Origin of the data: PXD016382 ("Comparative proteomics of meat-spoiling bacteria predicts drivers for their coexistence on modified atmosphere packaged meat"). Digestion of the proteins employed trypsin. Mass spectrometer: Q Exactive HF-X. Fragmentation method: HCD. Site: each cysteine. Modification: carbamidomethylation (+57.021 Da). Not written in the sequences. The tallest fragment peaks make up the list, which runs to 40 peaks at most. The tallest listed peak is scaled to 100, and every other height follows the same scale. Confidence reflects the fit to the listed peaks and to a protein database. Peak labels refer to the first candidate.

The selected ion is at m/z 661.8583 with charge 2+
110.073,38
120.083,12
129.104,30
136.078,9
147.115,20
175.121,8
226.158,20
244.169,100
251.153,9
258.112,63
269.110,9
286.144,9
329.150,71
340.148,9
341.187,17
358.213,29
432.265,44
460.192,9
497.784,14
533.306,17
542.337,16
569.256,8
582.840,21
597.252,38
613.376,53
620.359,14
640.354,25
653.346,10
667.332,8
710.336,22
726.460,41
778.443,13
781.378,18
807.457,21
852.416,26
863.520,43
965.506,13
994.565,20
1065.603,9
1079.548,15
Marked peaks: y1 +K 147.115, y2 +P 244.169, y3 +N 358.213, y5 +AI 542.337, y6 +A 613.376, y7 +I 726.460, y8 +H 863.520, y8(2+) 432.265, y9 +M 994.565, y9(2+) 497.784, y10 +A 1065.603, y10(2+) 533.306, y11(2+) +V 582.840, b2 +[Carbamyl]-DV 258.112, b3 +A 329.150, b4 +M 460.192, b5 +H 597.252, b6 +I 710.336, b7 +A 781.378, b8 +A 852.416, b9 +I 965.506, b10 +N 1079.548, y1-18 129.104, y2-18 226.158, y3-17 341.187, a5 569.256, p-17(2+) 653.346, internal-HI 251.153, internal-MH 269.110, internal-AMH 340.148, Imm-H 110.073
Possible identities:
1. [Carbamyl]-DVAMHIAAINPK 85%
Modifications: carbamylation on the N-terminus | Precursor mass error: +15.7 ppm | Bonds covered: 11 of 11 | Order taken from the database: none